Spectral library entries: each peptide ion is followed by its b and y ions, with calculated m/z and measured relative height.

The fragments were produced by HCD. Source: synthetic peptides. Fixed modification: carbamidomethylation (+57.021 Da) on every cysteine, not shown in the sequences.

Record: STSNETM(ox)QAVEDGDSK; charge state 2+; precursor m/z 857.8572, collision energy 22
234.145 23 y(2)+
406.193 31 y(4)+
519.205 31 b(5)+
521.220 46 y(5)+
620.252 8 b(6)+
650.263 100 y(6)+
720.301 23 y(13)++
749.331 46 y(7)+
763.817 85 y(14)++
767.288 15 b(7)+
814.341 8 y(15)++
820.368 38 y(8)+
895.346 15 b(8)+
948.427 31 y(9)+
966.383 15 b(9)+
1065.452 46 b(10)+
1095.462 31 y(10)+
1194.494 15 b(11)+
1196.510 54 y(11)+
1309.521 15 b(12)+
1325.553 15 y(12)+
1481.570 15 b(14)+

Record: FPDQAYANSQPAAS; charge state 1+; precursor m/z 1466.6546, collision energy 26
345.177 17 y(4)+
473.235 3 y(5)+
488.214 4 b(4)+
559.251 12 b(5)+
674.310 3 y(7)+
722.314 21 b(6)+
745.348 9 y(8)+
793.352 31 b(7)+
907.394 22 b(8)+
908.411 8 y(9)+
979.448 3 y(10)+
994.427 16 b(9)+
1122.485 100 b(10)+
1290.575 9 b(12)+
1361.612 21 b(13)+

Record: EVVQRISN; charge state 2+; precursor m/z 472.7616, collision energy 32
133.061 24 y(1)+
220.093 19 y(2)+
229.118 22 b(2)+
333.177 2 y(3)+
358.706 8 y(6)++
489.278 34 y(4)+
612.346 9 b(5)+
617.337 81 y(5)+
716.405 100 y(6)+
725.430 3 b(6)+
812.462 4 b(7)+
815.473 5 y(7)+

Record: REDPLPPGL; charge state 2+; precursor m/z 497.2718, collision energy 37
132.102 4 y(1)+
189.123 2 y(2)+
286.176 59 y(3)+
383.229 81 y(4)+
401.178 99 b(3)+
498.231 30 b(4)+
611.315 100 b(5)+
708.367 2 b(6)+
862.442 4 b(8)+

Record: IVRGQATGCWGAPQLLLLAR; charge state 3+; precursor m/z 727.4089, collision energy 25
175.119 3 y(1)+
246.156 5 y(2)+
359.240 7 y(3)+
369.261 2 b(3)+
462.305 75 y(8)++
472.243 3 b(9)++
472.324 10 y(4)+
497.824 4 y(9)++
554.341 3 b(5)+
565.282 5 b(10)++
585.408 12 y(5)+
593.793 19 b(11)++
619.374 3 y(11)++
625.378 4 b(6)+
629.311 12 b(12)++
698.492 13 y(6)+
699.390 1 y(12)++
726.426 5 b(7)+
741.867 3 b(14)++
783.447 5 b(8)+
798.409 3 b(15)++
826.551 6 y(7)+
854.951 2 b(16)++
911.493 2 b(17)++
923.604 100 y(8)+
943.478 17 b(9)+
984.533 1 y(18)++
994.641 7 y(9)+
1051.662 23 y(10)+
1129.557 5 b(10)+
1186.579 5 b(11)+
1237.742 5 y(11)+
1257.616 34 b(12)+

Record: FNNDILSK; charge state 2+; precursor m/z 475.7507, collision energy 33
147.113 41 y(1)+
234.145 100 y(2)+
262.119 43 b(2)+
347.229 80 y(3)+
376.162 3 b(3)+
460.313 38 y(4)+
491.188 13 b(4)+
575.340 27 y(5)+
604.273 2 b(5)+
689.383 76 y(6)+
803.426 76 y(7)+

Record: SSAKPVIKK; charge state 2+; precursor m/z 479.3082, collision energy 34
147.113 74 y(1)+
175.071 17 b(2)+
275.208 43 y(2)+
356.758 5 y(6)++
374.203 8 b(4)+
388.292 17 y(3)+
392.276 6 y(7)++
435.792 15 y(8)++
471.256 10 b(5)+
570.325 21 b(6)+
584.413 100 y(5)+
683.409 34 b(7)+
712.508 19 y(6)+
783.545 19 y(7)+
811.504 13 b(8)+

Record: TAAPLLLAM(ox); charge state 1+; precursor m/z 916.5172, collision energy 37
166.053 77 y(1)+
173.092 60 b(2)+
237.090 100 y(2)+
244.129 48 b(3)+
341.182 46 b(4)+
350.174 25 y(3)+
454.266 42 b(5)+
463.258 9 y(4)+
567.350 20 b(6)+
673.395 5 y(6)+
680.434 3 b(7)+

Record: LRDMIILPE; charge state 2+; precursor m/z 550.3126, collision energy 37
148.060 2 y(1)+
245.113 100 y(2)+
270.192 1 b(2)+
358.197 3 y(3)+
385.219 3 b(3)+
516.260 5 b(4)+
629.344 24 b(5)+
742.428 42 b(6)+
855.512 28 b(7)+